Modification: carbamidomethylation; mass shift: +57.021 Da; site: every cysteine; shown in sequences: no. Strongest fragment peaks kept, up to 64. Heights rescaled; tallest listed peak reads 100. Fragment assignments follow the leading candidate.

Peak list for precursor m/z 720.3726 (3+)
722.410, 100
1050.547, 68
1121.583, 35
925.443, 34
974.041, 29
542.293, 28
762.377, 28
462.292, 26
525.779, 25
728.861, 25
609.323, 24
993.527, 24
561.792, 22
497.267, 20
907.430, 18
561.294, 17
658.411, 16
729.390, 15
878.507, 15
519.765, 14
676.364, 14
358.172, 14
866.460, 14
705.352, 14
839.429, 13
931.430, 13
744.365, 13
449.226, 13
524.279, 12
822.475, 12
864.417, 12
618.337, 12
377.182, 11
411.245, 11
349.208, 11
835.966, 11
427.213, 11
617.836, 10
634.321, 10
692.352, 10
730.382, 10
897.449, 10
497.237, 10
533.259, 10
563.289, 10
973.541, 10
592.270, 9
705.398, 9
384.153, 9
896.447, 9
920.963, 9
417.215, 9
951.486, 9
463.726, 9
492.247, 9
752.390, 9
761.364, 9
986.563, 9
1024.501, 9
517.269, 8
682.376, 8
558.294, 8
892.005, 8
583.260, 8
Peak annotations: [(349.208, "y3"), (462.292, "y4"), (609.323, "y5"), (722.410, "y6"), (411.245, "y7²⁺"), (878.507, "y8"), (993.527, "y9"), (497.267, "y9²⁺"), (1050.547, "y10"), (525.779, "y10²⁺"), (1121.583, "y11"), (561.294, "y11²⁺"), (617.836, "y12²⁺"), (358.172, "b5"), (542.293, "b7"), (705.352, "b8"), (762.377, "b9"), (925.443, "b10"), (658.411, "y6-CH4SO"), (517.269, "y10-NH3²⁺"), (524.279, "b7-H2O"), (744.365, "b9-H2O"), (907.430, "b10-H2O"), (897.449, "a10"), (384.153, "internal YGY"), (417.215, "internal GVLM[Oxidation]"), (497.237, "internal LYGY"), (561.792, "y11²⁺+i"), (618.337, "y12²⁺+i")]
Assignment: GAAASALYGYLAGN[Deamidated]GVLM[Oxidation]ITTK
Reliability: confident
Chemical formula: C96H155N23O31S
Calculated monoisotopic mass: 2158.0980 Da

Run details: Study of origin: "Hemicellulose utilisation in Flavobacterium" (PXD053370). The biological material was derived from Flavobacterium sp. F52. Sample conditions: material: whole cells; medium: minimal A medium with glucose. Digest: trypsin. The mass spectrometer used for acquisition was Orbitrap Fusion.